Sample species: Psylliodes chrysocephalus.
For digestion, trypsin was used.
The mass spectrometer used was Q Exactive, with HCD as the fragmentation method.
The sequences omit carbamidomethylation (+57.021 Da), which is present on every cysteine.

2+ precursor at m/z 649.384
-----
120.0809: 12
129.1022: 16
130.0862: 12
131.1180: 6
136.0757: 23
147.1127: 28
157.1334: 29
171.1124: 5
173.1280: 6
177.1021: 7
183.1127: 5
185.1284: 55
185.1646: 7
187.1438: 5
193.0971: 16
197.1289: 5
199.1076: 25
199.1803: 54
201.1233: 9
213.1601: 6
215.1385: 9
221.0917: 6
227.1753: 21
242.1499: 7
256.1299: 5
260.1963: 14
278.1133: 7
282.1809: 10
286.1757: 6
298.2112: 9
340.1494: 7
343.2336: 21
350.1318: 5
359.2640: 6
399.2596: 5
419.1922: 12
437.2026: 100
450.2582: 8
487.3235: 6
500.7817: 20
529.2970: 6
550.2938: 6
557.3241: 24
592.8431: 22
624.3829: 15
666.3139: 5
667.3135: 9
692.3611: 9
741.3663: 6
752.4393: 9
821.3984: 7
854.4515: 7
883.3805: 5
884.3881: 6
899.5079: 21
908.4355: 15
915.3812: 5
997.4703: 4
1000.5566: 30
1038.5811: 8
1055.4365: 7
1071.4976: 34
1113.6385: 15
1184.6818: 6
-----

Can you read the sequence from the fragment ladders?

The neutral mass is 1296.753 Da for the 2+ precursor at m/z 649.384.

y series (read from the C-terminus; start 19.018, water plus a proton):
y1 147.1127: +128.0949 = K
y2 260.1963: +113.0836 = L/I
y3 359.2640: +99.0677 = V
y4 487.3235: +128.0595 = Q
y5 624.3829: +137.0594 = H
y6 752.4393: +128.0564 = Q
y7 899.5079: +147.0686 = F
y8 1000.5566: +101.0487 = T
y9 1113.6385: +113.0819 = L/I
y10 1184.6818: +71.0433 = A
Remaining mass between the last y ion and MH+: 113.08 = L/I

b series read N-terminus first; origin at a proton (1.007):
b2 185.1284: +184.1211 = a gap, perhaps A + L/I
b3 298.2112: +113.0828 = L/I
b4 399.2596: +101.0484 = T
b ion 1038.5811: +639.3215 = a gap, left open
From the last b ion up to MH+ less water: 241.17 = a gap, perhaps K + L/I

Calculated mass 1296.755 Da; matched peptide IALTFQHQVLK. Caveat: nothing in these steps tells L from I.

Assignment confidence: firm
Matched peaks: y(1)+ at 147.1127, y(2)+ at 260.1963, y(3)+ at 359.2640, y(4)+ at 487.3235, y(5)+ at 624.3829, y(6)+ at 752.4393, y(7)+ at 899.5079, y(7)++ at 450.2582, y(8)+ at 1000.5566, y(8)++ at 500.7817, y(9)+ at 1113.6385, y(9)++ at 557.3241, y(10)+ at 1184.6818, y(10)++ at 592.8431, b(2)+ at 185.1284, b(3)+ at 298.2112, b(4)+ at 399.2596, b(9)+ at 1038.5811, y(1)-H2O+ at 129.1022, y(1)-NH3+ at 130.0862, a(2)+ at 157.1334, internal ALT at 286.1757, immonium F at 120.0809